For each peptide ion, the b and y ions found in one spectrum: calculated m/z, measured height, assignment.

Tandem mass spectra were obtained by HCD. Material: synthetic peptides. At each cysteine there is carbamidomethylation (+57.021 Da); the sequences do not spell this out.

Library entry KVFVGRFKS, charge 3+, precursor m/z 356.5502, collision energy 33
228.1707;20[b(2)]  269.1608;40[y(4)^2+]
297.6715;140[y(5)^2+]  347.2057;150[y(6)^2+]
375.2391;50[b(3)]  420.7400;130[y(7)^2+]
470.2742;30[y(8)^2+]  531.3289;20[b(5)]
537.3143;170[y(4)]  594.3358;1000[y(5)]
693.4042;490[y(6)]  840.4727;120[y(7)]

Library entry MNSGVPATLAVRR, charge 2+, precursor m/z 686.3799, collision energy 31
175.1190;420[y(1)]  246.0907;240[b(2)]
331.2201;20[y(2)]  333.1227;80[b(3)]
390.1442;330[b(4)]  442.2773;810[y(8)^2+]
489.2126;150[b(5)]  491.8115;50[y(9)^2+]
501.3256;50[y(4)]  520.3222;80[y(10)^2+]
563.8382;190[y(11)^2+]  614.4097;50[y(5)]
620.8597;160[y(12)^2+]  715.4573;40[y(6)]
786.4944;30[y(7)]  883.5472;1000[y(8)]
982.6156;40[y(9)]  1039.6371;40[y(10)]
1126.6691;60[y(11)]  1197.6409;160[b(12)]

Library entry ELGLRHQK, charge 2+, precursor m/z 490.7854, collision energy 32
147.1128;550[y(1)]  369.7221;330[y(6)^2+]
412.2303;100[y(3)]  417.7327;370[b(7)^2+]
426.2641;130[y(7)^2+]  569.3406;320[b(5)]
706.3995;440[b(6)]  738.4370;1000[y(6)]
834.4581;140[b(7)]

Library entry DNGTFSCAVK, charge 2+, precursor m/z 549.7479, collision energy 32
147.1128;370[y(1)]  230.0771;370[b(2)]
246.1812;160[y(2)]  287.0986;150[b(3)]
317.2183;130[y(3)]  356.1783;40[y(6)^2+]
388.1463;40[b(4)]  477.2490;170[y(4)]
564.2810;680[y(5)]  711.3494;1000[y(6)]
812.3971;240[y(7)]  869.4186;570[y(8)]

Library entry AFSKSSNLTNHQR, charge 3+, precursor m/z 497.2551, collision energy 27
175.1190;59[y(1)]  219.1128;177[b(2)]
220.6219;29[y(3)^2+]  277.6433;29[y(4)^2+]
303.1775;88[y(2)]  328.1672;59[y(5)^2+]
384.7092;29[y(6)^2+]  440.2365;118[y(3)]
485.2467;118[y(8)^2+]  528.7627;353[y(9)^2+]
554.2794;294[y(4)]  592.8102;235[y(10)^2+]
636.3262;1000[y(11)^2+]  655.3270;265[y(5)]
709.8604;88[y(12)^2+]  722.3468;147[b(7)]
768.4111;29[y(6)]  835.4308;59[b(8)]
1056.5181;59[y(9)]

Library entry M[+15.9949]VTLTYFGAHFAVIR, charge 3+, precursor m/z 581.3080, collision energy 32
175.1190;590[y(1)]  247.1111;600[b(2)]
288.2030;130[y(2)]  348.1588;170[b(3)]
371.7216;210[y(6)^2+]  435.7509;210[y(8)^2+]
458.3085;190[y(4)]  509.2851;600[y(9)^2+]
590.8167;460[y(10)^2+]  605.3770;650[y(5)]
641.3406;640[y(11)^2+]  697.8826;390[y(12)^2+]
742.4359;440[y(6)]  748.4064;460[y(13)^2+]
813.4730;260[y(7)]  870.4944;1000[y(8)]
1017.5629;690[y(9)]  1180.6262;390[y(10)]
1281.6738;310[y(11)]

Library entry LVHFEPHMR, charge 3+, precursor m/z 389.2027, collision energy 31
175.1190;480[y(1)]  213.1598;70[b(2)]
222.1128;210[y(3)^2+]  270.6392;730[y(4)^2+]
306.1594;420[y(2)]  350.2187;160[b(3)]
408.6947;40[y(6)^2+]  443.2184;460[y(3)]
477.2242;530[y(7)^2+]  497.2871;20[b(4)]
540.2711;1000[y(4)]  626.3297;20[b(5)]
669.3137;360[y(5)]  816.3821;740[y(6)]

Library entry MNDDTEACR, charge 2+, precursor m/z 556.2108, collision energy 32
175.1190;130[y(1)]  246.0907;310[b(2)]
361.1176;30[b(3)]  490.6906;20[y(8)^2+]
636.2770;30[y(5)]  751.3040;30[y(6)]
866.3309;1000[y(7)]  980.3738;400[y(8)]

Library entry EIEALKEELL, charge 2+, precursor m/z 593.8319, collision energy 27
132.1019;1000[y(1)]  243.1339;286[b(2)]
245.1860;444[y(2)]  372.1765;127[b(3)]
443.2137;143[b(4)]  528.2846;175[b(9)^2+]
631.3661;254[y(5)]  684.3926;190[b(6)]
744.4502;238[y(6)]  813.4352;317[b(7)]
815.4873;365[y(7)]  942.4778;333[b(8)]
944.5299;619[y(8)]  1055.5619;667[b(9)]

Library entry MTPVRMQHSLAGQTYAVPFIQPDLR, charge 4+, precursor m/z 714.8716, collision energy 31
175.1190;133[y(1)]  233.0954;67[b(2)]
288.2030;433[y(2)]  493.2769;411[y(8)^2+]
500.2827;256[y(4)]  534.7575;33[b(9)^2+]
542.8111;22[y(9)^2+]  591.2996;56[b(10)^2+]
626.8181;100[b(11)^2+]  628.3413;200[y(5)]
655.3288;89[b(12)^2+]  719.3581;300[b(13)^2+]
741.4254;233[y(6)]  769.8820;378[b(14)^2+]
774.4145;44[y(13)^2+]  786.4013;22[b(21)^3+]
844.4168;78[b(7)]  851.4136;267[b(15)^2+]
875.4637;22[y(23)^3+]  886.9322;467[b(16)^2+]
888.4938;211[y(7)]  936.4664;133[b(17)^2+]
981.4757;44[b(8)]  985.5466;1000[y(8)]
1084.6150;33[y(9)]  1155.6521;33[y(10)]
1252.6289;44[b(11)]

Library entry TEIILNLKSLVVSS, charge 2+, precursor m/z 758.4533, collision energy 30
106.0499;90[y(1)]  193.0819;660[y(2)]
231.0975;1000[b(2)]  292.1503;130[y(3)]
344.1816;860[b(3)]  391.2187;20[y(4)]
457.2657;350[b(4)]  506.8055;60[b(9)^2+]
563.3475;50[b(10)^2+]  570.3497;110[b(5)]
612.8817;30[b(11)^2+]  684.3926;150[b(6)]
719.4298;120[y(7)]  797.4767;210[b(7)]
832.5139;70[y(8)]  925.5717;30[b(8)]
946.5568;170[y(9)]  1012.6037;150[b(9)]
1059.6409;200[y(10)]  1125.6877;230[b(10)]
1172.7249;90[y(11)]  1224.7562;370[b(11)]
1285.8090;30[y(12)]  1323.8246;70[b(12)]

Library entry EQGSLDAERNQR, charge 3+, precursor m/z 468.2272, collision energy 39
175.1190;210[y(1)]  258.1085;10[b(2)]
287.1644;220[y(4)^2+]  303.1775;60[y(2)]
351.6857;40[y(5)^2+]  387.2043;1000[y(6)^2+]
417.2205;130[y(3)]  444.7177;490[y(7)^2+]
501.2598;290[y(8)^2+]  544.7758;160[y(9)^2+]
573.2865;750[y(10)^2+]  637.3158;20[y(11)^2+]

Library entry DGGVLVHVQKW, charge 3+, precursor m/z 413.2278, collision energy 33
173.0557;420[b(2)]  205.0972;330[y(1)]
230.0771;240[b(3)]  280.6632;10[y(4)^2+]
329.1456;40[b(4)]  333.1921;310[y(2)]
349.1927;1000[y(5)^2+]  398.7269;490[y(6)^2+]
455.2689;500[y(7)^2+]  461.2507;120[y(3)]
504.8031;80[y(8)^2+]  533.3138;50[y(9)^2+]
560.3191;180[y(4)]  561.8246;30[y(10)^2+]
697.3780;240[y(5)]  796.4464;90[y(6)]
909.5305;40[y(7)]

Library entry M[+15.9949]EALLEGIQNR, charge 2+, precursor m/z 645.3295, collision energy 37
175.1190;140[y(1)]  277.0853;740[b(2)]
289.1619;80[y(2)]  348.1224;1000[b(3)]
417.2205;130[y(3)]  461.2065;100[b(4)]
530.3045;60[y(4)]  587.3260;750[y(5)]
716.3686;700[y(6)]  829.4526;820[y(7)]
942.5367;530[y(8)]  1013.5738;420[y(9)]
1142.6165;70[y(10)]